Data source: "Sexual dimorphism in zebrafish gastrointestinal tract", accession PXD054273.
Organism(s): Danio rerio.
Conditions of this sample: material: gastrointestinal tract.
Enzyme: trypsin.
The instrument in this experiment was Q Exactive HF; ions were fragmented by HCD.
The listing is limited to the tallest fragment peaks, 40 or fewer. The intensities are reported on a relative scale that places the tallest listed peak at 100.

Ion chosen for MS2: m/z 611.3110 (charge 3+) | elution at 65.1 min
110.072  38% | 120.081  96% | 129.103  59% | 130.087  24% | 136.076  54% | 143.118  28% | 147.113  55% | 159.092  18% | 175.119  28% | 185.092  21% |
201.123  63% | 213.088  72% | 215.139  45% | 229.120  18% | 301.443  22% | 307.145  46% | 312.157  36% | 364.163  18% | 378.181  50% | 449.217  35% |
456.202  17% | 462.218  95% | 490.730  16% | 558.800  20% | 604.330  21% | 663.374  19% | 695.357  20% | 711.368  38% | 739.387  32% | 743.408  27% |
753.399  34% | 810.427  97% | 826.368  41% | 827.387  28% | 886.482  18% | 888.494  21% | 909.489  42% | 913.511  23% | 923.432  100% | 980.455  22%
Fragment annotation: y1 = 147.113, y2 = 307.145, y3 = 378.181, y4 = 449.217, y7 = 826.368, y8 = 923.432, y8++ = 462.218, b4 = 456.202, b7 = 739.387, b8 = 810.427, b9 = 909.489, y1-H2O = 129.103, y1-NH3 = 130.087, int. PD-CO = 185.092, int. PD = 213.088, int. VPD = 312.157, immonium H = 110.072, immonium F = 120.081, immonium Y = 136.076
Ranked matches: {"GFGH[Carbamidomethyl]IGIAVPDVYAAC[Carbamidomethyl]K": "more likely than not, 65%", "[Carbamidomethyl]-GFGHIGIAVPDVYAAC[Carbamidomethyl]K": "less likely, 10%"}